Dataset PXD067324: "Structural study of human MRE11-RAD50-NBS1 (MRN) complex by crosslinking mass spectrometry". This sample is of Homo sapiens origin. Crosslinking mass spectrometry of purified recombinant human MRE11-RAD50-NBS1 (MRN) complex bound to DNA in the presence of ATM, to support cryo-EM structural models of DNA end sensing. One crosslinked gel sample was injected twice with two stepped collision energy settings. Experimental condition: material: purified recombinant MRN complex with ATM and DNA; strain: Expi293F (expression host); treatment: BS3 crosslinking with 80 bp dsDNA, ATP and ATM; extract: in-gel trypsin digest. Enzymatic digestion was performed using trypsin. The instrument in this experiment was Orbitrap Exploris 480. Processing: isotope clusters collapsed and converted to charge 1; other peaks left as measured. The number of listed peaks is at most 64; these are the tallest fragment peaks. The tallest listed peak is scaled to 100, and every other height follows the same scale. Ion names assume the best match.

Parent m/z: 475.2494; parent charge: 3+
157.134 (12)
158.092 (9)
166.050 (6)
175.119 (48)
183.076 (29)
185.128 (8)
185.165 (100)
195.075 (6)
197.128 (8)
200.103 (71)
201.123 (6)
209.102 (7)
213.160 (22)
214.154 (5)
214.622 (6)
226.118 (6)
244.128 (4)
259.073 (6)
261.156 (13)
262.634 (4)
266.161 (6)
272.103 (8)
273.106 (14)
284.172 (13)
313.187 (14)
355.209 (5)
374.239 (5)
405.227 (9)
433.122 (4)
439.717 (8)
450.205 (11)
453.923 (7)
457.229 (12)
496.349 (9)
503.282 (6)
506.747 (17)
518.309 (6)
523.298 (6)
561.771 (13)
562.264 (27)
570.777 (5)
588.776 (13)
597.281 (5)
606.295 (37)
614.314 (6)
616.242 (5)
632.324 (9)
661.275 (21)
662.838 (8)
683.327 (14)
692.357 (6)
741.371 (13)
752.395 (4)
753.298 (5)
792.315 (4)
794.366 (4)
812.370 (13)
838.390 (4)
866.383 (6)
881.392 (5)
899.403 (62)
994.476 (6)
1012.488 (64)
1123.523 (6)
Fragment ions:
| m/z | ion |
|---|---|
| 157.134 | internal-IA-CO |
| 185.128 | internal-IA |
| 185.165 | a2 |
| 200.103 | internal-AQ |
| 201.123 | internal-LS |
| 213.160 | b2 |
| 266.161 | y2-H2O |
| 284.172 | y2 |
| 313.187 | internal-IAQ |
| 450.205 | y7++ |
| 506.747 | y8++ |
| 523.298 | y4 |
| 561.771 | y9-H2O++ |
| 562.264 | y9-NH3++ |
| 570.777 | y9++ |
| 606.295 | y10++ |
| 662.838 | y11++ |
| 683.327 | y5 |
| 794.366 | y6-H2O |
| 812.370 | y6 |
| 881.392 | y7-H2O |
| 899.403 | y7 |
| 1123.523 | y9-NH3 |
Call: VIAQLSEC(+57.02)E(-18.01)KHK
Confidence: fairly confident
Observed mass: 1422.726 Da